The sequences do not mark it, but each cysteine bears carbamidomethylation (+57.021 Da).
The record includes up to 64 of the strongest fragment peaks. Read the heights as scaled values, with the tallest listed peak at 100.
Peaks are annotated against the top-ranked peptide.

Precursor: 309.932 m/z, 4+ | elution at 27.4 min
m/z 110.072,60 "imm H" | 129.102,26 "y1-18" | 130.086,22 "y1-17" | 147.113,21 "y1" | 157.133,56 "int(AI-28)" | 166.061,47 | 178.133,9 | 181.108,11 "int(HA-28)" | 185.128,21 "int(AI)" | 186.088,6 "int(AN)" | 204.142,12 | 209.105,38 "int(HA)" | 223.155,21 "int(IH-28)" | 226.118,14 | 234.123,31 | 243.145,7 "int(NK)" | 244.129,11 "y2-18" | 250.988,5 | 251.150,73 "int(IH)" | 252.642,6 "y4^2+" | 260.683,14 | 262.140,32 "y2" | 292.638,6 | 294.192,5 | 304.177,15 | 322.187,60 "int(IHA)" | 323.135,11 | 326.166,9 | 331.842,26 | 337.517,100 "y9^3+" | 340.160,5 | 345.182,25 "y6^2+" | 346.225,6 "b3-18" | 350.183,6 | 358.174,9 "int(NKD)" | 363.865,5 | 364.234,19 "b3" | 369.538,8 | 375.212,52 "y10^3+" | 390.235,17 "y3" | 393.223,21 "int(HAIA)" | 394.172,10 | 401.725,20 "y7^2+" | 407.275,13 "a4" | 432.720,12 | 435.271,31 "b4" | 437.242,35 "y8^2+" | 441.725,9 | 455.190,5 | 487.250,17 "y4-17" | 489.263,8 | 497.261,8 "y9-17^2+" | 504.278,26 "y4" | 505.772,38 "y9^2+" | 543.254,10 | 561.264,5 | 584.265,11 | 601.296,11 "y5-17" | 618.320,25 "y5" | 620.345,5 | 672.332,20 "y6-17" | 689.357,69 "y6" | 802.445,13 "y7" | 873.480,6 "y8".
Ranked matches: {"LIHAIANNKDK": "confident"}
Mods: none | Molecular formula: C54H93N17O16 | Calculated monoisotopic mass: 1235.6986 Da | Matched intensity: 77% | Bonds covered: 10 of 10 | Species: Homo sapiens | Measured neutral mass: 1235.699 Da | Order not shown by the fragments: none

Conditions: The sample derives from Homo sapiens. Fragmentation | HCD.